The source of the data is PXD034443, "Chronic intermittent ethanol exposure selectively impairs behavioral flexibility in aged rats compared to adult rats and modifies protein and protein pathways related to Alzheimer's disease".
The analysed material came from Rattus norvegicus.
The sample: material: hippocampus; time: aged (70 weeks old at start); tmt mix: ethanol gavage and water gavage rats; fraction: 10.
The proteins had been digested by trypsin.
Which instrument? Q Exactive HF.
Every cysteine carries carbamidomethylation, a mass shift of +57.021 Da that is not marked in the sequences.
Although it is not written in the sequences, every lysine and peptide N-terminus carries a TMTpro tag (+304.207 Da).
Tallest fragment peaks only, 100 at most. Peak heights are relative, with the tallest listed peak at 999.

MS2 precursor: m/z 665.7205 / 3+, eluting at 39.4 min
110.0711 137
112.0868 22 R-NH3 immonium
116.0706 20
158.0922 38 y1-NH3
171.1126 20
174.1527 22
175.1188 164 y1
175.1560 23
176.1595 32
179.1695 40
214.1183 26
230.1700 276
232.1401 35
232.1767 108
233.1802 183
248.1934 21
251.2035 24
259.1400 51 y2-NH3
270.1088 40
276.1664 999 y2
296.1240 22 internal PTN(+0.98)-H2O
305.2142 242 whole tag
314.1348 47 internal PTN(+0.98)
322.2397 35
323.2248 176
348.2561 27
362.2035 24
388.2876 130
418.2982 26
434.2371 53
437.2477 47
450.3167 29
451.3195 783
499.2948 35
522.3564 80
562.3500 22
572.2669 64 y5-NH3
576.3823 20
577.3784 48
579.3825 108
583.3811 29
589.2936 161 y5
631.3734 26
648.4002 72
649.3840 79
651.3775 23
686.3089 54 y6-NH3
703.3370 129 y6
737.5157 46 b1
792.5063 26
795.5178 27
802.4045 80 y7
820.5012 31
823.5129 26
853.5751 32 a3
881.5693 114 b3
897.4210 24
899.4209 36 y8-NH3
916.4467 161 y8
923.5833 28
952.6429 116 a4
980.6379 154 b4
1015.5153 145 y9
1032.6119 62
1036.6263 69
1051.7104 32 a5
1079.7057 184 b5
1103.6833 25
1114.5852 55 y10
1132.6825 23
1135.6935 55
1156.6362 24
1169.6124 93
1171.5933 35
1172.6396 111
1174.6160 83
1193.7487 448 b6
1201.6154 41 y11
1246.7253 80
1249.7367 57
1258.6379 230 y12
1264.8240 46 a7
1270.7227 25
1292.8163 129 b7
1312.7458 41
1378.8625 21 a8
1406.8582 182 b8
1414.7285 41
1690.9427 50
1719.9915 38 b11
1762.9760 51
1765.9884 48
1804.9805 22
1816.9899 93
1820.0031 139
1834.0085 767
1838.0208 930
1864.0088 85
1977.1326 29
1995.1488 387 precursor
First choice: KGSVVNVNPTN(+0.98)TR
Certainty: 99%
Not ruled out: n/a
PTMs: deamidation on N11
Theoretical neutral mass: 1994.1406 Da
Intensity explained: 43%
Bonds covered: 10 of 12
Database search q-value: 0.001
Neutral mass: 1994.140 Da
Stretches of unproven order: P9-N11